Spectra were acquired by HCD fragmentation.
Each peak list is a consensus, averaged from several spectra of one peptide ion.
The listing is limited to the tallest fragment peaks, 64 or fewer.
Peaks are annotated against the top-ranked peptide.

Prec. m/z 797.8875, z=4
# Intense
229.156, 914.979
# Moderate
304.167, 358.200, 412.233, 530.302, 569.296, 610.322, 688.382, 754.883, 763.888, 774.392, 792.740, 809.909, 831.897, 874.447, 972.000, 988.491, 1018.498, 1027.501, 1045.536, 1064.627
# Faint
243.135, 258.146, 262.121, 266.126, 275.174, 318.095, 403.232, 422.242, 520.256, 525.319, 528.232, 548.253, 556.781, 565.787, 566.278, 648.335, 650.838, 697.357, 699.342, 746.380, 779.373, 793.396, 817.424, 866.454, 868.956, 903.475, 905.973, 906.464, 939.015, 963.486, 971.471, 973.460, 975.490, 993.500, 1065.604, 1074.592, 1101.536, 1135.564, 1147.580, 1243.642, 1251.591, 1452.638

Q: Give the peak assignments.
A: 275.174 is y2 +QK; 412.233 is y3 +H; 525.319 is y4 +L; 688.382 is y5 +Y; 817.424 is y6 +E; 874.447 is y7 +G; 988.491 is y8 +N; 1135.564 is y9 +F; 1452.638 is y12 +SDD; 831.897 is y14^2 +PL; 973.460 is y17^2 +GPE; 243.135 is b2 +EL; 779.373 is b7; 993.500 is b9 +LT; 565.787 is b10^2 +H; 1243.642 is b11 +L; 650.838 is b12^2 +G; 763.888 is b14^2 +PE; 868.956 is b16^2 +PL; 1027.501 is b19^2 +SDD; 258.146 is y2-NH3; 971.471 is y8-NH3; 548.253 is b5-H2O; 975.490 is b9-H2O; 556.781 is b10-H2O^2; 754.883 is b14-H2O^2; 903.475 is b17-H2O^2; 1018.498 is b19-H2O^2; 793.396 is precursor-H2O^4; 318.095 is SDD internal; 528.232 is PLSDD internal

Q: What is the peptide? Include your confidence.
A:
  ELEGHNVLTHLGPEPLSDDFNGEYLHQK	secure, 99%

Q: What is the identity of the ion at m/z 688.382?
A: It is y5 at m/z 688.382: the last 5 residues (YLHQK), charge 1+.

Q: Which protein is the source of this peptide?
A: Formamidopyrimidine-DNA glycosylase (mutM, P05523), residues 119 to 146.